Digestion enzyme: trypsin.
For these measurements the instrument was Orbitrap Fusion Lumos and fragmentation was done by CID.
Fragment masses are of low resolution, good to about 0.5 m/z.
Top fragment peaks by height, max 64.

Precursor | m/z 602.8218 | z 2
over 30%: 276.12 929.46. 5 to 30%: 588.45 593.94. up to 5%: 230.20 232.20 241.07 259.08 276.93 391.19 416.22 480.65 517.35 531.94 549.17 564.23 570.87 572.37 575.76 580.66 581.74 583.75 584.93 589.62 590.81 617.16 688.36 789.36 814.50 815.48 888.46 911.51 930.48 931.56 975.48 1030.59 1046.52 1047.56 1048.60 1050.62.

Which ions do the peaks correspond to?
y2 (276.12); y3 (391.19); y7 (789.36); y8 (888.46); b2 (416.22); b3 (517.35); b4 (588.45); b6 (814.50); b7 (929.46); b7-H2O (911.51); precursor-H2O²⁺ (593.94); b4 iso1 (589.62); b6 iso1 (815.48); b7 iso1 (930.48)

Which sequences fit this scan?
[TMT6plex]-SVTAPEDTR, 99%